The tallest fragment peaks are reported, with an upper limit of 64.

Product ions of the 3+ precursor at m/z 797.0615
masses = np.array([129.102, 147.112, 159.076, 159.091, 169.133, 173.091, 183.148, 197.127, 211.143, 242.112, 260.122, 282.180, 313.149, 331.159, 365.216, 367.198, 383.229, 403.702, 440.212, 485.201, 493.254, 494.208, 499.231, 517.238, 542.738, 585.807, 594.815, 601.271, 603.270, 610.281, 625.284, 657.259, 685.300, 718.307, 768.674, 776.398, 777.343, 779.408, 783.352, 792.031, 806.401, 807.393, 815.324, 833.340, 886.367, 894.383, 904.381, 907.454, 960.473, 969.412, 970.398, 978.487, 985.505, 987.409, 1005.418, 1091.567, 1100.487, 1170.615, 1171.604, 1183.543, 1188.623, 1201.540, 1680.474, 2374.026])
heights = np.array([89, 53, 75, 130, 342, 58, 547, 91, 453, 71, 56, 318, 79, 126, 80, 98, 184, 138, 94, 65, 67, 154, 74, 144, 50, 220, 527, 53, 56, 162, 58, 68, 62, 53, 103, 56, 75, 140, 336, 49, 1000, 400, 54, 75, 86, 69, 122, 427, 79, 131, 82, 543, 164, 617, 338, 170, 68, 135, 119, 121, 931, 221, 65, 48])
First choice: TGTAWGSGDATPVPLATPVNE(+57.02)YK - tentative, 60%; another sequence or form - tentative, 40%
Ion assignments:
y1 147.112
y4 610.281
y6 806.401
y6^2+ 403.702
y7 907.454
y8 978.487
y9 1091.567
y10 1188.623
y10^2+ 594.815
b2 159.076
b3 260.122
b4 331.159
b5 517.238
b8 718.307
b9 833.340
b10 904.381
b11 1005.418
b13 1201.540
y1-H2O 129.102
y8-H2O 960.473
y10-H2O 1170.615
y10-NH3 1171.604
y10-H2O^2+ 585.807
b3-H2O 242.112
b4-H2O 313.149
b5-H2O 499.231
b9-H2O 815.324
b10-H2O 886.367
b11-H2O 987.409
b13-H2O 1183.543
internal PV-CO 169.133
internal TA 173.091
internal PL-CO 183.148
internal PV 197.127
internal PL 211.143
internal PLA 282.180
internal PLAT 383.229
imm. W 159.091

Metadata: The biological material was derived from Caenorhabditis elegans. Sample details: material: embryos; treatment: heat stress (26 °C); extract: GFP-Trap immunoprecipitation. The protease here was trypsin. Precursors were fragmented using HCD; instrument: Orbitrap Exploris 480.